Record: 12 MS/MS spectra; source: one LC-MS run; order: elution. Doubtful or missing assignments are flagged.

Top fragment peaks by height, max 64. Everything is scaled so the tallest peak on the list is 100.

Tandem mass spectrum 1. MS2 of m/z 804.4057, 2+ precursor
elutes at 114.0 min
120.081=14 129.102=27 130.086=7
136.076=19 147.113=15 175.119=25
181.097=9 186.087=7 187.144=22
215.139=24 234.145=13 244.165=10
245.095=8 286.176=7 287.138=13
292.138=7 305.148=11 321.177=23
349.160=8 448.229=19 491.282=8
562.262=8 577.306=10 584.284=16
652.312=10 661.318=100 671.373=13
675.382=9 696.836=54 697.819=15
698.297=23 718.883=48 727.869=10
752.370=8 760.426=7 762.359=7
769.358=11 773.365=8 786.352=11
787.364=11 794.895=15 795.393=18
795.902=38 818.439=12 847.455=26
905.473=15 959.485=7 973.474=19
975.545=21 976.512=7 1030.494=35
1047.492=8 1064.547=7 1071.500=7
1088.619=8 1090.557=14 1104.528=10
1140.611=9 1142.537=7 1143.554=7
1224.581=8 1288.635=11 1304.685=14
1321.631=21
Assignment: TIAPGHGPAIEDSWR isolated at M+1
Reliability: 99%
Could also be: n/a
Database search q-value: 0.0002
Peaks accounted for:
120.081=14[?] 129.102=27[?] 130.086=7[?]
136.076=19[?] 147.113=15[?] 175.119=25[y1+]
181.097=9[?] 186.087=7[?] 187.144=22[a2+]
215.139=24[b2+] 234.145=13[?] 244.165=10[?]
245.095=8[?] 286.176=7[b3+] 287.138=13[?]
292.138=7[internal PGH] 305.148=11[?] 321.177=23[?]
349.160=8[internal PGHG] 448.229=19[y3+] 491.282=8[?]
562.262=8[?] 577.306=10[b6+] 584.284=16[y10++]
652.312=10[y12-H2O++] 661.318=100[y12++] 671.373=13[?]
675.382=9[?] 696.836=54[y13++] 697.819=15[?]
698.297=23[?] 718.883=48[?] 727.869=10[?]
752.370=8[?] 760.426=7[?] 762.359=7[?]
769.358=11[?] 773.365=8[?] 786.352=11[?]
787.364=11[?] 794.895=15[precursor-H2O++] 795.393=18[precursor-NH3++]
795.902=38[precursor-NH3++ M+1] 818.439=12[?] 847.455=26[?]
905.473=15[?] 959.485=7[?] 973.474=19[y8+]
975.545=21[?] 976.512=7[?] 1030.494=35[y9+]
1047.492=8[?] 1064.547=7[?] 1071.500=7[?]
1088.619=8[?] 1090.557=14[?] 1104.528=10[?]
1140.611=9[?] 1142.537=7[?] 1143.554=7[?]
1224.581=8[y11+] 1288.635=11[?] 1304.685=14[?]
1321.631=21[y12+]

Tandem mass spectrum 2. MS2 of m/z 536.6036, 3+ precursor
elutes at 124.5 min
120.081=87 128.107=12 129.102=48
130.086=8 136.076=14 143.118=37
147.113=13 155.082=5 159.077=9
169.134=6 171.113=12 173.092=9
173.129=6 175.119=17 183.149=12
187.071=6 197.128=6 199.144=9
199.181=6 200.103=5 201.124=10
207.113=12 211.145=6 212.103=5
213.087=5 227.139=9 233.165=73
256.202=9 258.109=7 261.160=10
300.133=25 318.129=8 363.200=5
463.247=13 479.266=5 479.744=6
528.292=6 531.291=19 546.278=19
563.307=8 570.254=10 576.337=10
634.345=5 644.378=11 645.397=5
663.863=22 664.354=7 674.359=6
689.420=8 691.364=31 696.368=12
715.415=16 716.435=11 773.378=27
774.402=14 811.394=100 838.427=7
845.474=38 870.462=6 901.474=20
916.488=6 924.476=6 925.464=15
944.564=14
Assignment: GNDTAMQAQLLTASGK isolated at M+2
Reliability: 70%
Could also be: something else 30%
Peaks accounted for:
120.081=87[?] 128.107=12[?] 129.102=48[y1-H2O+]
130.086=8[y1-NH3+] 136.076=14[?] 143.118=37[?]
147.113=13[y1+] 155.082=5[?] 159.077=9[?]
169.134=6[?] 171.113=12[?] 173.092=9[y4-NH3++]
173.129=6[?] 175.119=17[?] 183.149=12[?]
187.071=6[?] 197.128=6[?] 199.144=9[?]
199.181=6[?] 200.103=5[?] 201.124=10[?]
207.113=12[?] 211.145=6[?] 212.103=5[?]
213.087=5[?] 227.139=9[?] 233.165=73[?]
256.202=9[?] 258.109=7[?] 261.160=10[?]
300.133=25[?] 318.129=8[?] 363.200=5[?]
463.247=13[y5+] 479.266=5[?] 479.744=6[?]
528.292=6[?] 531.291=19[?] 546.278=19[?]
563.307=8[?] 570.254=10[?] 576.337=10[y6+]
634.345=5[?] 644.378=11[?] 645.397=5[?]
663.863=22[?] 664.354=7[?] 674.359=6[?]
689.420=8[y7+] 691.364=31[?] 696.368=12[?]
715.415=16[?] 716.435=11[?] 773.378=27[?]
774.402=14[?] 811.394=100[?] 838.427=7[?]
845.474=38[?] 870.462=6[?] 901.474=20[?]
916.488=6[?] 924.476=6[?] 925.464=15[?]
944.564=14[?]

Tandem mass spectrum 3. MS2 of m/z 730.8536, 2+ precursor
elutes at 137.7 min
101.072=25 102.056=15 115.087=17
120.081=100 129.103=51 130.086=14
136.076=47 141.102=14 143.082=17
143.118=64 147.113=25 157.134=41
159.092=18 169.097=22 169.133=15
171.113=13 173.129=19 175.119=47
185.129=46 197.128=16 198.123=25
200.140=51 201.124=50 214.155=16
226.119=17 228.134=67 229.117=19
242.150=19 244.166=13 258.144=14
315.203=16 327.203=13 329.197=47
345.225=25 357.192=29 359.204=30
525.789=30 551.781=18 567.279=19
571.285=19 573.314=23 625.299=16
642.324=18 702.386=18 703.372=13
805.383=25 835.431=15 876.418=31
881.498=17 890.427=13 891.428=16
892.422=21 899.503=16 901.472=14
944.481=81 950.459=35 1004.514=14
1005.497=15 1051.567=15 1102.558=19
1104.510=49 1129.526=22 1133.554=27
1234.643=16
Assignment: (+57.02)-IWC(+57.02)PGSLAEAGSR
Reliability: 35%
Could also be: something else 65%
Peaks accounted for:
101.072=25[?] 102.056=15[immonium E] 115.087=17[?]
120.081=100[?] 129.103=51[?] 130.086=14[?]
136.076=47[?] 141.102=14[?] 143.082=17[?]
143.118=64[a1+] 147.113=25[?] 157.134=41[?]
159.092=18[immonium W] 169.097=22[?] 169.133=15[?]
171.113=13[b1+] 173.129=19[?] 175.119=47[y1+]
185.129=46[?] 197.128=16[?] 198.123=25[?]
200.140=51[?] 201.124=50[?] 214.155=16[?]
226.119=17[?] 228.134=67[?] 229.117=19[?]
242.150=19[?] 244.166=13[?] 258.144=14[internal GSL]
315.203=16[?] 327.203=13[?] 329.197=47[a2+]
345.225=25[?] 357.192=29[b2+] 359.204=30[?]
525.789=30[?] 551.781=18[?] 567.279=19[?]
571.285=19[?] 573.314=23[?] 625.299=16[?]
642.324=18[?] 702.386=18[?] 703.372=13[y7+]
805.383=25[?] 835.431=15[?] 876.418=31[?]
881.498=17[?] 890.427=13[?] 891.428=16[?]
892.422=21[?] 899.503=16[?] 901.472=14[?]
944.481=81[y10+] 950.459=35[?] 1004.514=14[?]
1005.497=15[?] 1051.567=15[?] 1102.558=19[?]
1104.510=49[y11+] 1129.526=22[?] 1133.554=27[?]
1234.643=16[?]

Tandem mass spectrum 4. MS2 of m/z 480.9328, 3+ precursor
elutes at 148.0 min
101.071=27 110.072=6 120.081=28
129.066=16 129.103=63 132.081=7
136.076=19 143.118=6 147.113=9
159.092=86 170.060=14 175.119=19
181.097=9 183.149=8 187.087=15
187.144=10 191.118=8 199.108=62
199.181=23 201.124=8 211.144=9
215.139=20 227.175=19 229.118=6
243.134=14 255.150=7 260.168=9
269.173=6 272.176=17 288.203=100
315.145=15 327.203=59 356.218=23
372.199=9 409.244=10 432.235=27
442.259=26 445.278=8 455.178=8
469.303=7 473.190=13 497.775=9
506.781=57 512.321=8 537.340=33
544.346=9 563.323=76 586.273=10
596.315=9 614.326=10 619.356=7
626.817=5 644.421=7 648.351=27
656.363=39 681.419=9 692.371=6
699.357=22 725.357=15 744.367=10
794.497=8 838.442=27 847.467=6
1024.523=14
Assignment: GAWIELRPNDLR isolated at M+1
Reliability: 99%
Could also be: n/a
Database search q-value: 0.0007
Peaks accounted for:
101.071=27[a2+] 110.072=6[?] 120.081=28[?]
129.066=16[b2+] 129.103=63[?] 132.081=7[?]
136.076=19[?] 143.118=6[?] 147.113=9[?]
159.092=86[immonium W] 170.060=14[?] 175.119=19[y1+]
181.097=9[?] 183.149=8[?] 187.087=15[?]
187.144=10[?] 191.118=8[?] 199.108=62[?]
199.181=23[?] 201.124=8[?] 211.144=9[?]
215.139=20[?] 227.175=19[?] 229.118=6[?]
243.134=14[?] 255.150=7[?] 260.168=9[?]
269.173=6[?] 272.176=17[?] 288.203=100[y2+]
315.145=15[b3+] 327.203=59[?] 356.218=23[internal IEL]
372.199=9[?] 409.244=10[?] 432.235=27[?]
442.259=26[y7++] 445.278=8[?] 455.178=8[?]
469.303=7[?] 473.190=13[?] 497.775=9[y8-H2O++]
506.781=57[y8++] 512.321=8[internal IELR] 537.340=33[?]
544.346=9[?] 563.323=76[y9++] 586.273=10[?]
596.315=9[y5-H2O+] 614.326=10[y5+] 619.356=7[?]
626.817=5[?] 644.421=7[?] 648.351=27[?]
656.363=39[y10++] 681.419=9[?] 692.371=6[?]
699.357=22[?] 725.357=15[?] 744.367=10[?]
794.497=8[?] 838.442=27[?] 847.467=6[?]
1024.523=14[?]

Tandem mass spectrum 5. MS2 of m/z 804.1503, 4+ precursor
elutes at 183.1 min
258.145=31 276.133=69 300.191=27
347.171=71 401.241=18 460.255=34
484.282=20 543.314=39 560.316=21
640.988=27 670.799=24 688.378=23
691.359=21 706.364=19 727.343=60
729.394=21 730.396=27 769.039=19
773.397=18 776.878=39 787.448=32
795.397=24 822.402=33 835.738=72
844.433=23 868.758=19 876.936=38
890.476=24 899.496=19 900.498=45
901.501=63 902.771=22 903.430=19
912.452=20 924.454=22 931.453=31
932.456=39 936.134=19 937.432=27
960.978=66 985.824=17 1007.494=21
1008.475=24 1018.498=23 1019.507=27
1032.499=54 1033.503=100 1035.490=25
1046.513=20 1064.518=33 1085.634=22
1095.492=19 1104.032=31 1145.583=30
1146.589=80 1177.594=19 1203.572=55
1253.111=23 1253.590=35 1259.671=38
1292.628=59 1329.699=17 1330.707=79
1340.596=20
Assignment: SAVANAEHNLGLDPASLVISSASADMGPSM(+15.99)KR isolated at M+1
Reliability: 80%
Could also be: SAVANAEHNLGLDPASLVISSASADM(+15.99)GPSMKR isolated at M+1 5%; something else 15%
Localization is not certain.
Peaks accounted for for the leading candidate:
258.145=31[b3+] 276.133=69[?] 300.191=27[internal SLV]
347.171=71[?] 401.241=18[?] 460.255=34[?]
484.282=20[?] 543.314=39[?] 560.316=21[?]
640.988=27[y19+++] 670.799=24[y13++] 688.378=23[?]
691.359=21[y6+] 706.364=19[?] 727.343=60[y14++]
729.394=21[?] 730.396=27[?] 769.039=19[?]
773.397=18[?] 776.878=39[y15++] 787.448=32[?]
795.397=24[?] 822.402=33[y7+] 835.738=72[?]
844.433=23[?] 868.758=19[?] 876.936=38[y17++]
890.476=24[?] 899.496=19[?] 900.498=45[?]
901.501=63[?] 902.771=22[?] 903.430=19[?]
912.452=20[y18++] 924.454=22[?] 931.453=31[?]
932.456=39[?] 936.134=19[?] 937.432=27[y8+]
960.978=66[y19++] 985.824=17[y29+++] 1007.494=21[b10+]
1008.475=24[y9+] 1018.498=23[y20++] 1019.507=27[?]
1032.499=54[?] 1033.503=100[?] 1035.490=25[?]
1046.513=20[b11-H2O+] 1064.518=33[b11+] 1085.634=22[?]
1095.492=19[y10+] 1104.032=31[?] 1145.583=30[?]
1146.589=80[?] 1177.594=19[b12+] 1203.572=55[?]
1253.111=23[b26-NH3++] 1253.590=35[?] 1259.671=38[?]
1292.628=59[b13+] 1329.699=17[?] 1330.707=79[?]
1340.596=20[y13+]

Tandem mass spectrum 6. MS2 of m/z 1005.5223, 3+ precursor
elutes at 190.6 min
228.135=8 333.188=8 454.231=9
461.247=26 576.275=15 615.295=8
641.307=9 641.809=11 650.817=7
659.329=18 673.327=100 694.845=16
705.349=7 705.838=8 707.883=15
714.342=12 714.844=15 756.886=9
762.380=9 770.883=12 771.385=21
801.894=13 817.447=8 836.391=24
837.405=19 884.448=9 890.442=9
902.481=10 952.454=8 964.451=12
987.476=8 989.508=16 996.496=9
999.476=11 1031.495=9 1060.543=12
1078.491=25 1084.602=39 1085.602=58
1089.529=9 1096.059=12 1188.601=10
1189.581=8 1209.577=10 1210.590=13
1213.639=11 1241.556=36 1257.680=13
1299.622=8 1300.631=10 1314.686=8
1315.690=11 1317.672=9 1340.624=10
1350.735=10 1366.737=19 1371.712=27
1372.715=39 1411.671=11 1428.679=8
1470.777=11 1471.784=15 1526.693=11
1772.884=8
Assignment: SAPAPSSDSPLGAAPQLDPNQAGVVVAGPWR isolated at M+2
Reliability: 45%
Could also be: something else 55%
Peaks accounted for:
228.135=8[a3+] 333.188=8[?] 454.231=9[?]
461.247=26[?] 576.275=15[?] 615.295=8[?]
641.307=9[?] 641.809=11[?] 650.817=7[?]
659.329=18[?] 673.327=100[?] 694.845=16[?]
705.349=7[?] 705.838=8[?] 707.883=15[?]
714.342=12[?] 714.844=15[?] 756.886=9[?]
762.380=9[?] 770.883=12[?] 771.385=21[?]
801.894=13[?] 817.447=8[?] 836.391=24[?]
837.405=19[?] 884.448=9[?] 890.442=9[?]
902.481=10[y17++] 952.454=8[?] 964.451=12[?]
987.476=8[?] 989.508=16[?] 996.496=9[?]
999.476=11[?] 1031.495=9[?] 1060.543=12[?]
1078.491=25[?] 1084.602=39[?] 1085.602=58[?]
1089.529=9[?] 1096.059=12[?] 1188.601=10[?]
1189.581=8[?] 1209.577=10[b14+] 1210.590=13[b14+ M+1]
1213.639=11[?] 1241.556=36[?] 1257.680=13[?]
1299.622=8[?] 1300.631=10[?] 1314.686=8[?]
1315.690=11[?] 1317.672=9[?] 1340.624=10[?]
1350.735=10[y13+] 1366.737=19[?] 1371.712=27[?]
1372.715=39[?] 1411.671=11[?] 1428.679=8[?]
1470.777=11[?] 1471.784=15[?] 1526.693=11[?]
1772.884=8[?]

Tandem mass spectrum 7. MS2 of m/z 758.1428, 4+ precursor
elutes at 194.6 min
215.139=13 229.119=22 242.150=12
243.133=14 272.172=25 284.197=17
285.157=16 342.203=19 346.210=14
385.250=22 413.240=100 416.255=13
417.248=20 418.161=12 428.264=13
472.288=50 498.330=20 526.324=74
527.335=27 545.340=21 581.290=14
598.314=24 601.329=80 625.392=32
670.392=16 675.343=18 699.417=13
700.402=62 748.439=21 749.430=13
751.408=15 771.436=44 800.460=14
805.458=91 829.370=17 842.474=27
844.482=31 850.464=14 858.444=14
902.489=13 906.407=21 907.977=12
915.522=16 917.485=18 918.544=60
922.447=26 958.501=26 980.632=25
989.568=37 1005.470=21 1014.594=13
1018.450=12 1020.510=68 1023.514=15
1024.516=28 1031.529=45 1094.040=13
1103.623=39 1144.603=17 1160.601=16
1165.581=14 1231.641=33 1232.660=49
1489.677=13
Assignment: KVDDEPYGGGAGMVLKPEPVFAAVESIPR isolated at M+1
Reliability: 90%
Could also be: n/a
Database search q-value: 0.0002
Peaks accounted for:
215.139=13[?] 229.119=22[?] 242.150=12[internal AAV]
243.133=14[?] 272.172=25[y2+] 284.197=17[?]
285.157=16[?] 342.203=19[?] 346.210=14[?]
385.250=22[y3+] 413.240=100[?] 416.255=13[?]
417.248=20[?] 418.161=12[?] 428.264=13[?]
472.288=50[y4+] 498.330=20[?] 526.324=74[?]
527.335=27[?] 545.340=21[?] 581.290=14[?]
598.314=24[?] 601.329=80[y5+] 625.392=32[?]
670.392=16[?] 675.343=18[?] 699.417=13[?]
700.402=62[y6+] 748.439=21[?] 749.430=13[?]
751.408=15[?] 771.436=44[y7+] 800.460=14[?]
805.458=91[?] 829.370=17[b7-H2O+] 842.474=27[y8+]
844.482=31[?] 850.464=14[?] 858.444=14[?]
902.489=13[?] 906.407=21[?] 907.977=12[?]
915.522=16[?] 917.485=18[?] 918.544=60[?]
922.447=26[b18++] 958.501=26[?] 980.632=25[?]
989.568=37[?] 1005.470=21[?] 1014.594=13[?]
1018.450=12[b10+] 1020.510=68[b20++] 1023.514=15[?]
1024.516=28[?] 1031.529=45[?] 1094.040=13[b21++]
1103.623=39[?] 1144.603=17[?] 1160.601=16[?]
1165.581=14[?] 1231.641=33[?] 1232.660=49[?]
1489.677=13[?]

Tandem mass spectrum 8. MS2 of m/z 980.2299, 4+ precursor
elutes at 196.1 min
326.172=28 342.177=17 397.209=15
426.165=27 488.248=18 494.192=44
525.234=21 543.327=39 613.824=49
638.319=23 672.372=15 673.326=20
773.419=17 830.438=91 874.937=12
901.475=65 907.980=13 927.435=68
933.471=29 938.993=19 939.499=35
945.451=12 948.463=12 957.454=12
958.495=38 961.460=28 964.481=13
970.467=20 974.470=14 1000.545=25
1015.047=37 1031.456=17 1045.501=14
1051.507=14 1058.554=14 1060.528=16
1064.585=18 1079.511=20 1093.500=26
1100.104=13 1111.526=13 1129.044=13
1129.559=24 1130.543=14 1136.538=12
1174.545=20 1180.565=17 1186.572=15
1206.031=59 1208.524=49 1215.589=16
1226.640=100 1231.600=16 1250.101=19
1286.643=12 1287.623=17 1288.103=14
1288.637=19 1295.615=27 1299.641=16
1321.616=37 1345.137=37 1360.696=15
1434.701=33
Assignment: NLNPGGPVSDTNREDHLVWWAAC(+57.02)VPEVAGTEPASLR isolated at M+3
Reliability: 90%
Could also be: n/a
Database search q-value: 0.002
Peaks accounted for:
326.172=28[internal VPE] 342.177=17[b3+] 397.209=15[internal PEVA]
426.165=27[?] 488.248=18[?] 494.192=44[?]
525.234=21[?] 543.327=39[y5+] 613.824=49[y12++]
638.319=23[?] 672.372=15[y6+] 673.326=20[?]
773.419=17[y7+] 830.438=91[y8+] 874.937=12[?]
901.475=65[y9+] 907.980=13[?] 927.435=68[?]
933.471=29[?] 938.993=19[?] 939.499=35[?]
945.451=12[?] 948.463=12[?] 957.454=12[?]
958.495=38[?] 961.460=28[?] 964.481=13[?]
970.467=20[?] 974.470=14[?] 1000.545=25[y10+]
1015.047=37[?] 1031.456=17[?] 1045.501=14[?]
1051.507=14[b19++] 1058.554=14[?] 1060.528=16[?]
1064.585=18[?] 1079.511=20[?] 1093.500=26[?]
1100.104=13[?] 1111.526=13[?] 1129.044=13[?]
1129.559=24[?] 1130.543=14[?] 1136.538=12[?]
1174.545=20[?] 1180.565=17[?] 1186.572=15[?]
1206.031=59[?] 1208.524=49[?] 1215.589=16[b22++]
1226.640=100[y12+] 1231.600=16[?] 1250.101=19[?]
1286.643=12[?] 1287.623=17[?] 1288.103=14[?]
1288.637=19[?] 1295.615=27[?] 1299.641=16[?]
1321.616=37[?] 1345.137=37[b24++] 1360.696=15[?]
1434.701=33[?]

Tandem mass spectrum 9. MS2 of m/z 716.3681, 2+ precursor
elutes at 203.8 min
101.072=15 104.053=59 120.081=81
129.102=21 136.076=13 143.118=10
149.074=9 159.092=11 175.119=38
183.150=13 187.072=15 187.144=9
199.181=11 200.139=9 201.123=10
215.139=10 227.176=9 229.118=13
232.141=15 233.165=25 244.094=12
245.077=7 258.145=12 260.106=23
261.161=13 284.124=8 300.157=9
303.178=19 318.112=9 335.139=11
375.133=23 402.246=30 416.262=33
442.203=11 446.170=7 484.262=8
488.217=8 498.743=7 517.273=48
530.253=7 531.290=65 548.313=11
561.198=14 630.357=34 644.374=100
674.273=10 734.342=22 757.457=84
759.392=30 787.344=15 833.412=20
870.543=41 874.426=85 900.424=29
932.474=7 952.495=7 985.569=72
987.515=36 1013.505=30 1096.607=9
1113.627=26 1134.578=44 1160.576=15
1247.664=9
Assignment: ADMQDLLLDLQR isolated at M+1
Reliability: 99%
Could also be: n/a
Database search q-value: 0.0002
Peaks accounted for:
101.072=15[immonium Q] 104.053=59[immonium M] 120.081=81[?]
129.102=21[?] 136.076=13[?] 143.118=10[?]
149.074=9[?] 159.092=11[?] 175.119=38[y1+]
183.150=13[?] 187.072=15[b2+] 187.144=9[?]
199.181=11[internal LL-CO] 200.139=9[?] 201.123=10[internal DL-CO]
215.139=10[?] 227.176=9[internal LL] 229.118=13[internal DL]
232.141=15[?] 233.165=25[?] 244.094=12[internal QD]
245.077=7[?] 258.145=12[?] 260.106=23[internal MQ]
261.161=13[?] 284.124=8[?] 300.157=9[?]
303.178=19[y2+] 318.112=9[b3+] 335.139=11[?]
375.133=23[internal DMQ] 402.246=30[?] 416.262=33[y3+]
442.203=11[?] 446.170=7[b4+] 484.262=8[?]
488.217=8[internal MQDL] 498.743=7[?] 517.273=48[?]
530.253=7[?] 531.290=65[y4+] 548.313=11[y9-H2O++]
561.198=14[b5+] 630.357=34[?] 644.374=100[y5+]
674.273=10[?] 734.342=22[?] 757.457=84[y6+]
759.392=30[?] 787.344=15[?] 833.412=20[?]
870.543=41[y7+] 874.426=85[?] 900.424=29[?]
932.474=7[?] 952.495=7[?] 985.569=72[y8+]
987.515=36[?] 1013.505=30[?] 1096.607=9[y9-NH3+]
1113.627=26[y9+] 1134.578=44[?] 1160.576=15[?]
1247.664=9[?]

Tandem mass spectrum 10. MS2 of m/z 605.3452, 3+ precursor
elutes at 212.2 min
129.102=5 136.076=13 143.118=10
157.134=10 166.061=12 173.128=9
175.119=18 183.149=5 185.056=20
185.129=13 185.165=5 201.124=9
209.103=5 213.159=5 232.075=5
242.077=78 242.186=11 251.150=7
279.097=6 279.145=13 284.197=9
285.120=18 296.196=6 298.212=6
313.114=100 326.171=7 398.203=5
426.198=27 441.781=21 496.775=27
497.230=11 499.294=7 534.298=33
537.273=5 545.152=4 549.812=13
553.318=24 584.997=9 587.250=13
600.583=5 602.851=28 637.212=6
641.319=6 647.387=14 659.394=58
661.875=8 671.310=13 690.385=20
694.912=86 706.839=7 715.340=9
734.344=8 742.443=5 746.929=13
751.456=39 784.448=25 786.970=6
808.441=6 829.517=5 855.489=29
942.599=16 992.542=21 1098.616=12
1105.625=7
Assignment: SN(-17.03)GALALVLHAHLPYVR
Reliability: 75%
Could also be: something else 25%
Peaks accounted for:
129.102=5[?] 136.076=13[immonium Y] 143.118=10[?]
157.134=10[internal AL-CO] 166.061=12[?] 173.128=9[?]
175.119=18[y1+] 183.149=5[?] 185.056=20[b2+]
185.129=13[internal AL] 185.165=5[internal LV-CO] 201.124=9[?]
209.103=5[internal HA] 213.159=5[internal LV] 232.075=5[?]
242.077=78[b3+] 242.186=11[?] 251.150=7[internal LH]
279.097=6[?] 279.145=13[?] 284.197=9[internal ALV]
285.120=18[a4+] 296.196=6[?] 298.212=6[internal LAL]
313.114=100[b4+] 326.171=7[?] 398.203=5[a5+]
426.198=27[b5+] 441.781=21[?] 496.775=27[y8++]
497.230=11[?] 499.294=7[?] 534.298=33[y4+]
537.273=5[?] 545.152=4[?] 549.812=13[?]
553.318=24[y9++] 584.997=9[?] 587.250=13[?]
600.583=5[?] 602.851=28[y10++] 637.212=6[?]
641.319=6[?] 647.387=14[y5+] 659.394=58[y11++]
661.875=8[?] 671.310=13[?] 690.385=20[?]
694.912=86[y12++] 706.839=7[?] 715.340=9[?]
734.344=8[?] 742.443=5[?] 746.929=13[?]
751.456=39[y13++] 784.448=25[y6+] 786.970=6[y14++]
808.441=6[?] 829.517=5[?] 855.489=29[y7+]
942.599=16[?] 992.542=21[y8+] 1098.616=12[?]
1105.625=7[y9+]

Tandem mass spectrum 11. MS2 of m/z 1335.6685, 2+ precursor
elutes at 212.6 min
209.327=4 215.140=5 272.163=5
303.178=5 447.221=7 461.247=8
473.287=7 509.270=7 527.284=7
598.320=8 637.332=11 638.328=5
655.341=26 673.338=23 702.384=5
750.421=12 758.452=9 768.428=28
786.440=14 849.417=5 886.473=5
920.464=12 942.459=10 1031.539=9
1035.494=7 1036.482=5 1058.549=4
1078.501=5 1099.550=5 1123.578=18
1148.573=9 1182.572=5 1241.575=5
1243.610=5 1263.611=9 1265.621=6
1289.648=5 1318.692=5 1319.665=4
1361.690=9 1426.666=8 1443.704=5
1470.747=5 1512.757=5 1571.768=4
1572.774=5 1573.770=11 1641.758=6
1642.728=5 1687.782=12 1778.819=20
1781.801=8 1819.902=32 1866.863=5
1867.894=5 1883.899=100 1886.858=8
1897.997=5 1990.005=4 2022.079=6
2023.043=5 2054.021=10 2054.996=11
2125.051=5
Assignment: SLGTSVAGIPVNFYDLDAM(+15.99)TQGLQR isolated at M+1
Reliability: 99%
Could also be: n/a
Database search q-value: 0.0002
Peaks accounted for:
209.327=4[?] 215.140=5[?] 272.163=5[internal LGT]
303.178=5[y2+] 447.221=7[?] 461.247=8[?]
473.287=7[y4+] 509.270=7[?] 527.284=7[b6-H2O+]
598.320=8[b7-H2O+] 637.332=11[?] 638.328=5[?]
655.341=26[b8-H2O+] 673.338=23[?] 702.384=5[y6+]
750.421=12[?] 758.452=9[?] 768.428=28[b9-H2O+]
786.440=14[b9+] 849.417=5[y7+] 886.473=5[?]
920.464=12[y8+] 942.459=10[y16++] 1031.539=9[?]
1035.494=7[y9+] 1036.482=5[?] 1058.549=4[?]
1078.501=5[?] 1099.550=5[?] 1123.578=18[?]
1148.573=9[y10+] 1182.572=5[?] 1241.575=5[?]
1243.610=5[?] 1263.611=9[y11+] 1265.621=6[?]
1289.648=5[?] 1318.692=5[?] 1319.665=4[?]
1361.690=9[?] 1426.666=8[y12+] 1443.704=5[?]
1470.747=5[?] 1512.757=5[?] 1571.768=4[?]
1572.774=5[?] 1573.770=11[?] 1641.758=6[?]
1642.728=5[?] 1687.782=12[y14+] 1778.819=20[?]
1781.801=8[?] 1819.902=32[y16-CH4SO+] 1866.863=5[y16-NH3+]
1867.894=5[?] 1883.899=100[y16+] 1886.858=8[?]
1897.997=5[?] 1990.005=4[y18-CH4SO+] 2022.079=6[?]
2023.043=5[?] 2054.021=10[y18+] 2054.996=11[?]
2125.051=5[y19+]

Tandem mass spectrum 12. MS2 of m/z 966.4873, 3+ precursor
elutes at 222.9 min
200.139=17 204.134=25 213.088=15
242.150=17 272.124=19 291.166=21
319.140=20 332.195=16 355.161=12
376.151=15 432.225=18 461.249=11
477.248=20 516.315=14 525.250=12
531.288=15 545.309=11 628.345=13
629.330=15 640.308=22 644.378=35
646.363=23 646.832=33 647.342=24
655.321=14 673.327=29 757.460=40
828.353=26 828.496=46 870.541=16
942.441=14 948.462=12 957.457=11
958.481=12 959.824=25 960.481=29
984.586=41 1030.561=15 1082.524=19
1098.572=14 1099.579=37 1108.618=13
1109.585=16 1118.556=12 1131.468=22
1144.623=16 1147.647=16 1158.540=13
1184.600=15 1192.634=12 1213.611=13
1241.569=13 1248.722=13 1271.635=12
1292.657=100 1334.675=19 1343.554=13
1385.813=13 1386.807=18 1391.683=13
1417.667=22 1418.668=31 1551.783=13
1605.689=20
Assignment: DDALIERLN(+0.98)TEGDDSPADVLILADVAR
Reliability: 45%
Could also be: something else 55%
Peaks accounted for:
200.139=17[?] 204.134=25[?] 213.088=15[?]
242.150=17[?] 272.124=19[?] 291.166=21[?]
319.140=20[?] 332.195=16[?] 355.161=12[?]
376.151=15[?] 432.225=18[?] 461.249=11[?]
477.248=20[?] 516.315=14[?] 525.250=12[?]
531.288=15[y5+] 545.309=11[?] 628.345=13[?]
629.330=15[?] 640.308=22[?] 644.378=35[y6+]
646.363=23[?] 646.832=33[?] 647.342=24[?]
655.321=14[?] 673.327=29[?] 757.460=40[y7+]
828.353=26[?] 828.496=46[?] 870.541=16[y8+]
942.441=14[?] 948.462=12[?] 957.457=11[?]
958.481=12[?] 959.824=25[?] 960.481=29[precursor-H2O+++]
984.586=41[?] 1030.561=15[?] 1082.524=19[?]
1098.572=14[?] 1099.579=37[?] 1108.618=13[?]
1109.585=16[?] 1118.556=12[b21-H2O++] 1131.468=22[?]
1144.623=16[?] 1147.647=16[?] 1158.540=13[?]
1184.600=15[?] 1192.634=12[?] 1213.611=13[?]
1241.569=13[?] 1248.722=13[?] 1271.635=12[b11+]
1292.657=100[?] 1334.675=19[?] 1343.554=13[?]
1385.813=13[?] 1386.807=18[?] 1391.683=13[y26++]
1417.667=22[?] 1418.668=31[?] 1551.783=13[y15-H2O+]
1605.689=20[?]

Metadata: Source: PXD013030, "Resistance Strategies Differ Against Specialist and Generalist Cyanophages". Digestion enzyme: trypsin. The instrument in this experiment was Q Exactive; ions were fragmented by HCD.